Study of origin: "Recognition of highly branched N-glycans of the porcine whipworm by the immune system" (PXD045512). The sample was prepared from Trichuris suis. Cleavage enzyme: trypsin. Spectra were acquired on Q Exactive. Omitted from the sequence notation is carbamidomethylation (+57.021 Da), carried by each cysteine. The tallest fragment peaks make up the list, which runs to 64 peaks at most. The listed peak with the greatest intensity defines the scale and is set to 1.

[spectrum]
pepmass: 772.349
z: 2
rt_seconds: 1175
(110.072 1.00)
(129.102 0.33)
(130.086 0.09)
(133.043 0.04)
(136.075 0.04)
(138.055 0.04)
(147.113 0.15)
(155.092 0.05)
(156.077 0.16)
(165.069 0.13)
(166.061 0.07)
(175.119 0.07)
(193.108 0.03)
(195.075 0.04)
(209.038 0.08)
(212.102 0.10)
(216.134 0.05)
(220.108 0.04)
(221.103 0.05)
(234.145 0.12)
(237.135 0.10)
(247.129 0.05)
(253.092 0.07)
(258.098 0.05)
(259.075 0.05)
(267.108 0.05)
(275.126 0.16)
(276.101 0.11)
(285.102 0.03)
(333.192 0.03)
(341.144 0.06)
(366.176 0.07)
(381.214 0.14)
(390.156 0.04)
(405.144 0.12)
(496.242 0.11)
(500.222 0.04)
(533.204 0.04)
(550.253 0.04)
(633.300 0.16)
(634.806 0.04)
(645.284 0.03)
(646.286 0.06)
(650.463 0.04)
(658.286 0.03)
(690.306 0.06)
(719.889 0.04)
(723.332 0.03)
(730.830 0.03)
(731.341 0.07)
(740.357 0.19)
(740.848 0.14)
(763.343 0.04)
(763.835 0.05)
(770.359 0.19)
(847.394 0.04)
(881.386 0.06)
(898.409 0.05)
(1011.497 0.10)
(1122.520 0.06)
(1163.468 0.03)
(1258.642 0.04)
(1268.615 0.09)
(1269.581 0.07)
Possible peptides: {"M(ox)QEQLQHHDFSK": 0.99}
Modifications: oxidation on M1
Calculated monoisotopic mass: 1542.6885 Da
Bonds covered: 10 of 11
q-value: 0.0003
Peak identities:
110.072 immonium H
129.102 y(1)-H2O
130.086 y(1)-NH3
147.113 y(1)
212.102 b(2)-CH4SO
216.134 y(2)-H2O
234.145 y(2)
247.129 internal-HH-CO
253.092 internal-HD
259.075 b(2)-NH3
275.126 internal-HH
276.101 b(2)
341.144 b(3)-CH4SO
381.214 y(3)
390.156 internal-HHD
405.144 b(3)
496.242 y(4)
533.204 b(4)
633.300 y(5)
634.806 y(10)++
646.286 b(5)
740.357 prec-CH4SO++
763.343 prec-H2O++
763.835 prec-NH3++
770.359 y(6)
881.386 y(7)-NH3
898.409 y(7)
1011.497 y(8)
1122.520 y(9)-NH3
1268.615 y(10)